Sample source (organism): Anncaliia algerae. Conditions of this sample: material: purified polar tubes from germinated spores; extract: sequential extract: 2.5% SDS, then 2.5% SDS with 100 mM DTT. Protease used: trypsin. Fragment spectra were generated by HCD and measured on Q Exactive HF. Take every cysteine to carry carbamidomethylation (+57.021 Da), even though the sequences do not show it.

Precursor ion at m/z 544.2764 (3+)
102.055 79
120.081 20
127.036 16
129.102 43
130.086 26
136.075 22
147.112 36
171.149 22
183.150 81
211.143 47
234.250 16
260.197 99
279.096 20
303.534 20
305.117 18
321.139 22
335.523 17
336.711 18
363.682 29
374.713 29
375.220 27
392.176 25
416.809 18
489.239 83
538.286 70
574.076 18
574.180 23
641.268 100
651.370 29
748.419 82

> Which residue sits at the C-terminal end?
Residue: lysine (K).

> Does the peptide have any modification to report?
Yes, record oxidation on M1.

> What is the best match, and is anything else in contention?
* M[+15.9949]IHNELEPIYDLK - 99%

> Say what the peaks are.
641.27: b5, 260.20: y2, 748.42: y6, 183.15: int. PI-CO, 102.06: imm. E, 538.29: y4, 211.14: int. PI, 129.10: y1-H2O, 147.11: y1, 374.71: y6²⁺, 651.37: y5, 375.22: y3, 130.09: y1-NH3, 136.08: imm. Y, 321.14: b5²⁺, 279.10: int. YD

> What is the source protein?
Chaperone DnaK (H312_03534, A0A059EWH9), residues 156 to 168.

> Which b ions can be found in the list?
b5.